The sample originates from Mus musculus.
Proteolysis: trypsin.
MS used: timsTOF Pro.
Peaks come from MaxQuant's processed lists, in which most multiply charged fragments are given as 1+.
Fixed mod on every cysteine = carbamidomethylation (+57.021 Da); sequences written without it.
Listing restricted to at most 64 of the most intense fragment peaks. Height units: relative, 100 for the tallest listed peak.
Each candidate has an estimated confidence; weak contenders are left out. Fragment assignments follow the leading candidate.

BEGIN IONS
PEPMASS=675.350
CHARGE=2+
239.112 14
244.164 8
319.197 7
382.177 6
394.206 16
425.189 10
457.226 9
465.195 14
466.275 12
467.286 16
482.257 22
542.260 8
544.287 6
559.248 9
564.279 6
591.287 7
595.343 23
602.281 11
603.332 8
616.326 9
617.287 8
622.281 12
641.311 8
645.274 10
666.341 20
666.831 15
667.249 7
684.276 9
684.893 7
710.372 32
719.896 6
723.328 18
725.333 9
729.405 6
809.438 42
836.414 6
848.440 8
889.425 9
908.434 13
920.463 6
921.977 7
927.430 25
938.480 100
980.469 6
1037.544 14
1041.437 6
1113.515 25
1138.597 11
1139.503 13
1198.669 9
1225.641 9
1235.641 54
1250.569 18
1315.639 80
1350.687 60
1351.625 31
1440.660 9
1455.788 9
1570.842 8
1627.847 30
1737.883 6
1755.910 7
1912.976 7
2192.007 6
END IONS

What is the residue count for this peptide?
12 residues.

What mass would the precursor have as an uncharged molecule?
By the relation M = (m/z − 1.00728) × 2, M is 1348.685 Da.

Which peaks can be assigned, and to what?
319.197: y3 | 482.257: y4 | 595.343: y5 | 710.372: y6 | 809.438: y7 | 938.480: y8 | 1037.544: y9 | 1138.597: y10 | 1235.641: y11 | 920.463: y8-H2O | 394.206: b4-H2O | 666.341: precursor-H2O²⁺ | 666.831: precursor-NH3²⁺ | 457.226: int. EVDL | 641.311: int. PTVEVD

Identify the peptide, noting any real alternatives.
NPTVEVDLYTAK
How sure: near certain, 99%